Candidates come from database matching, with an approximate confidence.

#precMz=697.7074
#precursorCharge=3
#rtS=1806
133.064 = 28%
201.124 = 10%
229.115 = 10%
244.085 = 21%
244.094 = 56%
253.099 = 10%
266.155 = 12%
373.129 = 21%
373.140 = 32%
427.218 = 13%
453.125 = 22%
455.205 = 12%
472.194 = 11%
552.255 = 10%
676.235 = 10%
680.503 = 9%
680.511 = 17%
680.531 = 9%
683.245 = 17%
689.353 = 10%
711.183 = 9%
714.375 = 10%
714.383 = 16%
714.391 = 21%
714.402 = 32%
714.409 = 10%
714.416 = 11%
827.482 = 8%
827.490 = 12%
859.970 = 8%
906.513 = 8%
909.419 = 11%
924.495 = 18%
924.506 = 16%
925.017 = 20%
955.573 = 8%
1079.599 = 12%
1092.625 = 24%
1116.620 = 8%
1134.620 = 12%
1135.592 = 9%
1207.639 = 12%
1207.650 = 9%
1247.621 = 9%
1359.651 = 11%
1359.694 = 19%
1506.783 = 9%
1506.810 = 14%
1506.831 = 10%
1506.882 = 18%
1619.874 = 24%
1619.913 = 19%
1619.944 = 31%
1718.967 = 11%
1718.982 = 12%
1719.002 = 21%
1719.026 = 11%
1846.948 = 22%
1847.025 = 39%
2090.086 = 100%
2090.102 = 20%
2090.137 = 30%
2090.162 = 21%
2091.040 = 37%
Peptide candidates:
1. DQEVILWDHKIPEDILK: 99%
Modified residues: none
Chemical formula: C96H151N23O29
Calculated mass: 2090.1048 Da
Precursor mass error: -2.1 ppm
Explained intensity: 25%
Bond coverage: 9 of 16
From protein: Golgi-resident adenosine 3',5'-bisphosphate 3'-phosphatase (BPNT2, Q9NX62)
Protein positions: 140-156
Protein's organism: Homo sapiens
Stretches of unproven order: D1-Q2, L6-W7, P12-K17
Peak annotations: b2 at 244.094, b3 at 373.140, int LWDH at 552.255, b11 2+ at 689.353, y6 at 714.402, y7 at 827.490, y15 2+ at 924.506, y8 at 955.573, y9 at 1092.625, y10 at 1207.650, b10-NH3 at 1247.621, b11-H2O at 1359.694, y12 at 1506.831, y13 at 1619.913, y14 at 1718.982

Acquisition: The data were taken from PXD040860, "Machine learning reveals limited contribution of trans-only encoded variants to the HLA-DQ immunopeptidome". Organism of origin: Homo sapiens. Conditions of this sample: run type: fraction series; strain: IHW09084; material: HLA-homozygous B lymphoblastoid cells; medium: RPMI with 15% fetal bovine serum and sodium pyruvate; extract: HLA-DQ-bound peptides (SPVL3 antibody affinity eluate); fraction: RP-HPLC fraction 23. These are peptides measured without any protease digest. The instrument in this experiment was TripleTOF 5600.